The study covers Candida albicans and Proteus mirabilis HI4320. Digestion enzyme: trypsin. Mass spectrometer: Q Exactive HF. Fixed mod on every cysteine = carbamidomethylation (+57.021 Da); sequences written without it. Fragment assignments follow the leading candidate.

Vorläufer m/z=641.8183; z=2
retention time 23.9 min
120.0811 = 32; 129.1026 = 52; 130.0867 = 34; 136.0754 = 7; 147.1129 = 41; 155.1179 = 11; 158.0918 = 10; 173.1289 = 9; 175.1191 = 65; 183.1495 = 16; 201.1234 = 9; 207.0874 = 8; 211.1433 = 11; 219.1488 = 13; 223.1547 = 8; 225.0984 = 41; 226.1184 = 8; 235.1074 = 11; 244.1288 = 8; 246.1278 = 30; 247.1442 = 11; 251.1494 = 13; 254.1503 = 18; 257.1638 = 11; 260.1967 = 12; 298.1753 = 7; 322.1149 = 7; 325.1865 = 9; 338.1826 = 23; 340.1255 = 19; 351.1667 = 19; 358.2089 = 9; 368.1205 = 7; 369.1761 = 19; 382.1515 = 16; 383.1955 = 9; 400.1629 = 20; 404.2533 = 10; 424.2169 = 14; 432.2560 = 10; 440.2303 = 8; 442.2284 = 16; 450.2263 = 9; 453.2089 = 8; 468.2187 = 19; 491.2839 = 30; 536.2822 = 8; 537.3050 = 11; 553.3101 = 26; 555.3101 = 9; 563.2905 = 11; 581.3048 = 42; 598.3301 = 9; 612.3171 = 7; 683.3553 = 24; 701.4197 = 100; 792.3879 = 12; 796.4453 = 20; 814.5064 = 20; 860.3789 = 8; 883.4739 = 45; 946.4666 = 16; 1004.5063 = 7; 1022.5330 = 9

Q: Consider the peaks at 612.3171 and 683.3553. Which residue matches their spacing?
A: Subtraction gives 71.0382, which matches the residue mass of alanine (A) (71.0371).

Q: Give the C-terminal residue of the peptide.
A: R (arginine).

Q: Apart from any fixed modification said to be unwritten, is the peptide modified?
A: No modification to report.

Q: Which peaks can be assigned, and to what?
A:
175.12: y1
883.47: y8
120.08: immonium F
683.36: y6
338.18: internal HSL
796.45: y7
400.16: b3
382.15: b3-H2O
235.11: a2
158.09: y1-NH3
612.32: y5

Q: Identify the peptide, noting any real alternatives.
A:
  DFHSLAQTAHR (very high)
Probable second peptide in the scan: KDSHLPISGSIK, charge 2, m/z 641.36; its peaks: y1 147.11, b2 244.13, y2 260.20, y4 404.25, b4 468.22, y5 491.28, b5 581.30, y7 701.42, y8 814.51, b10 1022.53